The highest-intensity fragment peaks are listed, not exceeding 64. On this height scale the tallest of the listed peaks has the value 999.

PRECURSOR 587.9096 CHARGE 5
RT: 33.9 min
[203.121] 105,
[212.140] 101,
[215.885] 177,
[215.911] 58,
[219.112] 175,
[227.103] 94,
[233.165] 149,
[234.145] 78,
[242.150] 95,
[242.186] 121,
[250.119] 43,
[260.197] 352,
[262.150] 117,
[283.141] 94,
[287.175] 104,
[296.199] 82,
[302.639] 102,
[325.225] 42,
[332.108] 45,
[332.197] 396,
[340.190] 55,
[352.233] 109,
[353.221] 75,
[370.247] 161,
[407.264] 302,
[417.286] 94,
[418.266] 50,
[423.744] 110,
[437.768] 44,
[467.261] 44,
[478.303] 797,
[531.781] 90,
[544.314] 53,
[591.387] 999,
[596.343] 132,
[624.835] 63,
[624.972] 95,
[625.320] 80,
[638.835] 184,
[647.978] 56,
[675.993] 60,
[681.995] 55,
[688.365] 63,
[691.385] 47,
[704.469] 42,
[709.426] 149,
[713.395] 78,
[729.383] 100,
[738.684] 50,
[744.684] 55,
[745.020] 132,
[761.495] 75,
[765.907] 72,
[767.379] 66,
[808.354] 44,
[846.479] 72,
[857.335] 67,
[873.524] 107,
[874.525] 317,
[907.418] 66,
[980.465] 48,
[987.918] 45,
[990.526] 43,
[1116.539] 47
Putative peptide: KLQPEIHSEDVVTSHDGSTNGLIAFIK
How sure: confident, 99%
Chemical formula: C129H207N35O43
Monoisotopic mass: 2934.5087 Da
Mass error: +1.0 ppm
Bonds covered: 17 of 26
From protein: Glucose-6-phosphate isomerase (PGI, A7LKP5)
Location: 515-541
Protein's organism: Echinococcus multilocularis
Measured neutral mass: 2934.512 Da
Order taken from the database: K1-L2, P4-E5, D10-V11, T13-G17, T19-N20, I26-K27
Assignments: 219.112 [int. AF], 227.103 [int. PE], 242.150 [int. LQ], 242.186 [b2], 260.197 [y2], 296.199 [y5++], 332.108 [int. SED], 332.197 [int. IAF], 352.233 [b3-H2O], 353.221 [b3-NH3], 370.247 [b3], 407.264 [y3], 423.744 [b7++], 467.261 [b8++], 478.303 [y4], 531.781 [b9++], 591.387 [y5], 596.343 [b5], 624.972 [b17+++], 625.320 [y18+++], 638.835 [b11++], 688.365 [b12++], 704.469 [y6], 709.426 [b6], 744.684 [b21+++], 745.020 [b21+++ isotope], 761.495 [y7], 846.479 [b7], 980.465 [b18++], 1116.539 [b21++]

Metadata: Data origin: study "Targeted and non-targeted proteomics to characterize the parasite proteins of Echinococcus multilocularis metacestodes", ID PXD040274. Organism of origin: Echinococcus multilocularis. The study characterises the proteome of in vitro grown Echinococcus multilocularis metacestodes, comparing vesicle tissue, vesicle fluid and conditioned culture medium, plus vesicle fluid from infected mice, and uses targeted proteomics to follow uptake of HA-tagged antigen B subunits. Vesicle tissue lysed in 8 M urea, reduced, alkylated, short SDS-PAGE, lane cut into five slices, in-gel trypsin digestion; nanoLC C18 40-min gradient on Q Exactive, data-dependent top-10 label-free acquisition. Recorded for this sample: material: metacestode vesicle tissue; method: nanoLC C18, Q Exactive, data-dependent label-free. Protease used: trypsin. The method of fragmentation was HCD.